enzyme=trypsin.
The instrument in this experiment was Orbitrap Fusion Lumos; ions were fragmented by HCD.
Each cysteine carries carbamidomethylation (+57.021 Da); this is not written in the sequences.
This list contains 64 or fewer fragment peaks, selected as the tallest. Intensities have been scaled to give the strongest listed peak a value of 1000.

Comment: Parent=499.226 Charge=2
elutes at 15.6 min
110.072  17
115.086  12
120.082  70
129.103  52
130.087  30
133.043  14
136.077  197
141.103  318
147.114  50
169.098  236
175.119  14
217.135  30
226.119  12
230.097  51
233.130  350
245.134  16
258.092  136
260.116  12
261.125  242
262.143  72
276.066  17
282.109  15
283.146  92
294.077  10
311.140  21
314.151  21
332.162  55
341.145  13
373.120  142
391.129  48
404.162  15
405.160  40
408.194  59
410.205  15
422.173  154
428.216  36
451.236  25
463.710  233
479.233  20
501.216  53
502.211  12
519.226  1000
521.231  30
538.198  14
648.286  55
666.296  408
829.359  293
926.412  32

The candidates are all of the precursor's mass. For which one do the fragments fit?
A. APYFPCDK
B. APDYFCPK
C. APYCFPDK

Choice A, APYFPCDK. Counting the matched b and y ions gives 12 for A, 5 for B and 8 for C.

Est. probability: 99%
Labelled peaks:
- imm(F), 120.082
- y(1)-H2O, 129.103
- y(1)-NH3, 130.087
- imm(C(cam)), 133.043
- imm(Y), 136.077
- a(2), 141.103
- y(1), 147.114
- b(2), 169.098
- internal-PC-CO, 230.097
- internal-PY-CO, 233.130
- internal-PC, 258.092
- y(4)^2, 260.116
- internal-PY, 261.125
- y(2), 262.143
- internal-CD, 276.066
- internal-YF-CO, 283.146
- internal-YF, 311.140
- b(3)-H2O, 314.151
- b(3), 332.162
- internal-PCD, 373.120
- y(3)-H2O, 404.162
- internal-FPC, 405.160
- internal-PYF, 408.194
- y(3), 422.173
- a(4), 451.236
- y(7)^2, 463.710
- b(4), 479.233
- y(4)-H2O, 501.216
- y(4), 519.226
- y(5)-H2O, 648.286
- y(5), 666.296
- y(6), 829.359
- y(7), 926.412